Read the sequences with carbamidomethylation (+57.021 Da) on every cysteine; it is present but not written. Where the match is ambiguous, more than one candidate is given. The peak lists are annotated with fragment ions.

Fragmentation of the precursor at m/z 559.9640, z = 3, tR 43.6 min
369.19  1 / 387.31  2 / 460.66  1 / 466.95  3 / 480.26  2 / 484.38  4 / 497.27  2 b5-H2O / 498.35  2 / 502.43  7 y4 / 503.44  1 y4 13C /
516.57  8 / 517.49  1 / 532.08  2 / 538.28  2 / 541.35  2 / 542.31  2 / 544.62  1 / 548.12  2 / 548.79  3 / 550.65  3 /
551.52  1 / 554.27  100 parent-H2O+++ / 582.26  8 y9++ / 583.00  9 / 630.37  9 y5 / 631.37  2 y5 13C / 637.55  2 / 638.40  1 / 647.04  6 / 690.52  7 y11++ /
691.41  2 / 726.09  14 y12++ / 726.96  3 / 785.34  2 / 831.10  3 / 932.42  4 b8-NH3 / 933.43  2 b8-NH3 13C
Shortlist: {"QVASEMRFVQDLVR": "99%"}
Modified residues: none
Elemental formula: C72H120N22O22S

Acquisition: Sample details: run type: standard; material: synthetic tryptic peptide pool. Peptides were fragmented with CID and the spectra were recorded on Orbitrap Fusion ETD. Fragments were measured at unit resolution, so match them within 0.5 m/z. The peptides are synthetic standards.